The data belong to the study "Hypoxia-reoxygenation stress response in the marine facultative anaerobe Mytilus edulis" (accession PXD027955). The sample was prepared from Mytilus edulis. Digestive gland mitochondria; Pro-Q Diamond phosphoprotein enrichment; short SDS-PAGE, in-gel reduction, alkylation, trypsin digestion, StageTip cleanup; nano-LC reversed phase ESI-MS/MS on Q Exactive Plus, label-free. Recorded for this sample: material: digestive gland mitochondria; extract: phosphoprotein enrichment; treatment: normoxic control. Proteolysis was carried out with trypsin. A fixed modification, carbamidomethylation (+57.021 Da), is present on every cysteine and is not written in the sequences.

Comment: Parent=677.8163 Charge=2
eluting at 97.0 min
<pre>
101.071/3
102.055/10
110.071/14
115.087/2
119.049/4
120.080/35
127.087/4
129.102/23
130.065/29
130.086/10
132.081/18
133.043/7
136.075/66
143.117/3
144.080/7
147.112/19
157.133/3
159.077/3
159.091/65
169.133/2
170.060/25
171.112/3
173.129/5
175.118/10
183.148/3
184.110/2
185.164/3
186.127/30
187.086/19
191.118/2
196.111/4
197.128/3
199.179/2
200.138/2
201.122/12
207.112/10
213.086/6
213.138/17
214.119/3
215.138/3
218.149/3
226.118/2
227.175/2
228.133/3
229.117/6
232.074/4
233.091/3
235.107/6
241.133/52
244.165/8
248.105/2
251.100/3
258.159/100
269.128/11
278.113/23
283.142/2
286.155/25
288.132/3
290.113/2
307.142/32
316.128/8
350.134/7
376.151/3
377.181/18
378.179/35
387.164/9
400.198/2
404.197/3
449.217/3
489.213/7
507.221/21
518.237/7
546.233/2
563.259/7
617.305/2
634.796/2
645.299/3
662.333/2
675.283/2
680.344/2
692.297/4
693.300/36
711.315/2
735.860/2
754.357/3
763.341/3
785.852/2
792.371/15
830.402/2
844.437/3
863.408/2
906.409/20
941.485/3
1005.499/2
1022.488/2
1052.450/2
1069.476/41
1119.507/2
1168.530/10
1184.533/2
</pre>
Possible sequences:
  WVYNVWEACK: confident, 99%
Mods: only the fixed ones
Precursor error: +0.3 ppm
Intensity explained: 58%
Bond coverage: 8 of 9
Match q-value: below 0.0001
Taxon: Mytilus edulis
Observed mass: 1353.618 Da
Marked peaks:
147.112	y1 +K
307.142	y2 +C
378.179	y3 +A
507.221	y4 +E
693.300	y5 +W
792.371	y6 +V
906.409	y7 +N
1069.476	y8 +Y
286.155	b2 +WV
449.217	b3 +Y
563.259	b4 +N
662.333	b5 +V
129.102	y1-H2O
130.086	y1-NH3
290.113	y2-NH3
489.213	y4-H2O
675.283	y5-H2O
1052.450	y8-NH3
546.233	b4-NH3
645.299	b5-NH3
830.402	b6-H2O
258.159	a2
214.119	NV internal
232.074	AC internal
278.113	YN internal
288.132	WE-CO internal
316.128	WE internal
377.181	VYN internal
387.164	WEA internal
400.198	NVW internal
102.055	E immonium
133.043	C(cam) immonium
136.075	Y immonium
159.091	W immonium